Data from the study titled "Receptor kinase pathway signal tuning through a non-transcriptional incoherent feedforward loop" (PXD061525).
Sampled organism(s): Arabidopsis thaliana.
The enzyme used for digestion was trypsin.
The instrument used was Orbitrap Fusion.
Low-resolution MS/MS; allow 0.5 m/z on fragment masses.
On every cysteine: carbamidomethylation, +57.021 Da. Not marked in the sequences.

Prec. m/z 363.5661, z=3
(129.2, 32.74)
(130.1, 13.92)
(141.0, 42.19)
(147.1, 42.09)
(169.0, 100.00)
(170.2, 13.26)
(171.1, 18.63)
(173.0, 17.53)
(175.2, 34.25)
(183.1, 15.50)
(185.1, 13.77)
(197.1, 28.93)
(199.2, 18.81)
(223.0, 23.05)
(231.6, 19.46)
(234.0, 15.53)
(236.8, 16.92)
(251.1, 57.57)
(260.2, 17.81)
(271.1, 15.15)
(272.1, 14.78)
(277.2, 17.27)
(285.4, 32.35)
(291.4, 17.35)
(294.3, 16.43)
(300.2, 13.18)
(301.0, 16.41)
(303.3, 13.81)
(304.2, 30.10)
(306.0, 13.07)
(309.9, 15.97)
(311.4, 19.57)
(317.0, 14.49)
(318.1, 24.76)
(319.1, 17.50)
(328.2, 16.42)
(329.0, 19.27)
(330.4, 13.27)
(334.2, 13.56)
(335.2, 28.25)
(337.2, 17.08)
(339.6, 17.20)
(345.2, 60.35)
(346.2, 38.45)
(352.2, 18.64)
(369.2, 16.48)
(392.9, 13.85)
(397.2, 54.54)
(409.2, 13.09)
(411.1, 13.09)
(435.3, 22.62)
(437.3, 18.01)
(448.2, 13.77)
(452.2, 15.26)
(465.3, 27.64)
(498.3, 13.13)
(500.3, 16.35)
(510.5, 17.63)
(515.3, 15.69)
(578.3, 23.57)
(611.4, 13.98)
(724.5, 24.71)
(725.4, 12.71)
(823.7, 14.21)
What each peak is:
mz,ion
147.1,y1 +K
260.2,y2 +L
397.2,y3 +H
611.4,y5 +TI
724.5,y6 +L
823.7,y7 +V
169.0,b2 +AP
129.2,y1-H2O
141.0,a2
725.4,y6 iso1
Rank 1: APPVLTIHLK
Probability correct: 0.99
Lower-ranked matches: none in contention
Elemental formula: C52H89N13O12 | Calculated mass: 1087.6754 Da | Precursor mass error: +1.0 ppm | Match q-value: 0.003